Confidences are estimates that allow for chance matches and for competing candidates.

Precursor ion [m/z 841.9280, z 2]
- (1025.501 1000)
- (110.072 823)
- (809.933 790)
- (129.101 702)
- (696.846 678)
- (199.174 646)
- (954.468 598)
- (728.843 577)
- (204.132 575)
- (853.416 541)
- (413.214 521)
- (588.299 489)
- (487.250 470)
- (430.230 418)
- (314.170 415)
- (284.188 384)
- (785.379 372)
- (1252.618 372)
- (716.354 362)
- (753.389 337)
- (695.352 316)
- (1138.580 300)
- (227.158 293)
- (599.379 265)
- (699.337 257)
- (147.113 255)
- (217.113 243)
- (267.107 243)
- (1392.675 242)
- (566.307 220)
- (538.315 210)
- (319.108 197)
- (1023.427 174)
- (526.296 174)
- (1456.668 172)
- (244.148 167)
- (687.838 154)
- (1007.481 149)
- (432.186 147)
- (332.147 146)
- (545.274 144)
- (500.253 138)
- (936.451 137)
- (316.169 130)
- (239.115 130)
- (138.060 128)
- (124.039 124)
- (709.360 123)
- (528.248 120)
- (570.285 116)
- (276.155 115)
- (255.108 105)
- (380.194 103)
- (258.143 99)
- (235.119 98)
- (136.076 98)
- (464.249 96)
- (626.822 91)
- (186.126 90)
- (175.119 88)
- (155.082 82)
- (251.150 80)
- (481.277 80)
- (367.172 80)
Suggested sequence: ILGM(+15.99)NLATHQTGPEGK (99%)
Modifications: oxidation on M4
Theoretical neutral mass: 1681.8458 Da
Mass error: -2.6 ppm
Share of listed intensity explained: 68%
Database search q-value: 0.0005
Protein's organism: Campylobacter jejuni
Measured neutral mass: 1681.841 Da
Stretches of unproven order: G3-M4, P13-E14
Fragment annotation: immonium H (110.072), y_1-18 (129.101), y_1 (147.113), internal GP (155.082), y_2 (204.132), internal TH (239.115), internal GM(+15.99)N (319.108), internal THQ (367.172), b_4-18 (413.214), y_4 (430.230), b_5-64 (481.277), y_5 (487.250), b_5-17 (528.248), b_5 (545.274), y_6-18 (570.285), y_6 (588.299), y_12(2+) (626.822), y_14-64(2+) (696.846), y_7-17 (699.337), y_7 (716.354), y_14(2+) (728.843), y_15-64(2+) (753.389), y_15(2+) (785.379), precursor-64(2+) (809.933), y_8 (853.416), y_9-18 (936.451), y_9 (954.468), y_10-18 (1007.481), y_10 (1025.501), y_11 (1138.580), y_12 (1252.618), y_14-64 (1392.675), y_14 (1456.668)

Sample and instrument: Sample source (organism): Campylobacter jejuni subsp. jejuni 81116. Sample details: strain: 81116; genome: CP000814; material: cells; extract: periplasmic proteins (osmotic shock, TCA precipitation); medium: BHI with 5% fetal bovine serum; time: 16-18 h; setting: microaerobic, 37 °C. The protein sample was treated with trypsin for digestion. The peptides were measured on Q Exactive.